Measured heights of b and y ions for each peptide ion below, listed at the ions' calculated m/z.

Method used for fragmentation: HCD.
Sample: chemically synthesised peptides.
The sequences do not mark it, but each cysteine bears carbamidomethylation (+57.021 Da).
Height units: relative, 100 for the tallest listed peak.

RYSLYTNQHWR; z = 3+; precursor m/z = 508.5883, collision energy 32
(175.119,34) "y1" | (249.632,21) "y3^2+" | (313.662,2) "y4^2+" | (320.172,4) "b2" | (361.198,48) "y2" |
(370.683,8) "y5^2+" | (392.703,6) "b6^2+" | (407.204,17) "b3" | (421.207,8) "y6^2+" | (449.725,3) "b7^2+" |
(498.257,60) "y3" | (502.738,4) "y7^2+" | (513.754,4) "b8^2+" | (520.288,100) "b4" | (559.281,2) "y8^2+" |
(582.283,3) "b9^2+" | (626.316,27) "y4" | (683.351,56) "b5" | (740.359,37) "y5" | (784.399,21) "b6" |
(841.406,23) "y6" | (898.442,16) "b7" | (1004.470,3) "y7" | (1026.500,11) "b8"

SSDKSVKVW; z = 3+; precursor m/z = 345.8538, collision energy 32
(175.071,30) "b2" | (205.097,100) "y1" | (304.166,28) "y2" | (373.732,9) "y6^2+" | (418.193,27) "b4" |
(431.245,6) "y7^2+" | (432.261,34) "y3" | (474.761,10) "y8^2+" | (505.225,13) "b5" | (531.329,13) "y4" |
(604.294,5) "b6" | (618.361,24) "y5" | (746.456,8) "y6"

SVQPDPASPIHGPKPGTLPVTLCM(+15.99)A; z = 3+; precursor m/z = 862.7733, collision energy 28
(187.108,96) "b2" | (237.090,68) "y2" | (315.166,76) "b3" | (397.121,100) "y3" | (510.205,15) "y4" |
(527.246,2) "b5" | (611.253,17) "y5" | (807.374,30) "y7" | (890.473,5) "b18^2+" | (902.976,7) "y17^2+" |
(920.458,4) "y8" | (946.492,6) "y18^2+" | (988.534,5) "b20^2+" | (1030.537,58) "y20^2+" | (1039.057,6) "b21^2+" |
(1088.050,5) "y21^2+" | (1095.599,7) "b22^2+" | (1129.564,4) "b11" | (1136.577,81) "y22^2+" | (1175.580,9) "y11" |
(1457.749,8) "y14" | (1594.808,3) "y15"

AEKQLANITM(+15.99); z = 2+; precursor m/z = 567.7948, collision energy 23
(166.053,57) "y1" | (201.087,7) "b2" | (267.101,100) "y2" | (329.182,5) "b3" | (378.206,2) "b7^2+" |
(380.185,20) "y3" | (434.748,5) "b8^2+" | (457.241,9) "b4" | (467.755,3) "y8^2+" | (485.272,12) "b9^2+" |
(494.228,25) "y4" | (532.276,1) "y9^2+" | (565.265,28) "y5" | (570.325,29) "b5" | (641.362,24) "b6" |
(678.349,5) "y6" | (755.405,13) "b7" | (806.408,4) "y7" | (868.489,28) "b8" | (934.503,8) "y8" |
(969.536,19) "b9" | (1063.545,1) "y9"

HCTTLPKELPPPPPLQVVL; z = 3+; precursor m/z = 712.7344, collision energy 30
(132.102,14) "y1" | (231.170,47) "y2" | (298.097,23) "b2" | (484.237,8) "b8^2+" | (540.779,58) "b9^2+" |
(589.305,42) "b10^2+" | (613.276,54) "b5" | (637.832,39) "b11^2+" | (686.358,60) "b12^2+" | (734.884,44) "b13^2+" |
(783.411,12) "b14^2+" | (839.953,48) "b15^2+" | (903.982,100) "b16^2+" | (953.516,36) "b17^2+" | (1080.551,34) "b9" |
(1274.656,10) "b11" | (1371.709,8) "b12"

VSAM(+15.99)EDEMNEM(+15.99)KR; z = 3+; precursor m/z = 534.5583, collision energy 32
(175.119,21) "y1" | (187.108,34) "b2" | (258.145,3) "b3" | (303.214,7) "y2" | (347.171,2) "y5^2+" |
(405.180,2) "b4" | (412.691,3) "y6^2+" | (450.249,12) "y3" | (477.213,7) "y7^2+" | (534.726,11) "y8^2+" |
(579.292,11) "y4" | (599.247,24) "y9^2+" | (672.765,82) "y10^2+" | (693.335,28) "y5" | (708.284,67) "y11^2+" |
(751.800,100) "y12^2+" | (824.375,20) "y6" | (953.418,17) "y7" | (1068.445,17) "y8" | (1197.487,16) "y9" |
(1344.523,3) "y10"

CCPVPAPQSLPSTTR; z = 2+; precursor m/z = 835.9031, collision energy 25
(175.119,1) "y1" | (321.069,36) "b2" | (418.121,9) "b3" | (493.767,7) "y9^2+" | (517.190,38) "b4" |
(561.299,12) "y5" | (577.812,16) "y11^2+" | (614.242,1) "b5" | (675.872,16) "y13^2+" | (685.280,6) "b6" |
(755.888,3) "y14^2+" | (761.415,2) "y7" | (986.527,19) "y9" | (1057.564,3) "y10" | (1110.507,5) "b10" |
(1154.616,100) "y11" | (1253.685,3) "y12" | (1350.738,28) "y13"

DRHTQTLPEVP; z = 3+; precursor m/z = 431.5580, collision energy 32
(116.071,100) "y1" | (205.101,2) "b3^2+" | (215.139,5) "y2" | (272.135,2) "b2" | (319.654,8) "b5^2+" |
(370.178,26) "b6^2+" | (409.194,4) "b3" | (426.720,18) "b7^2+" | (475.246,3) "b8^2+" | (510.242,2) "b4" |
(539.767,4) "b9^2+" | (638.300,3) "b5" | (739.348,9) "b6" | (852.432,23) "b7" | (1078.528,8) "b9"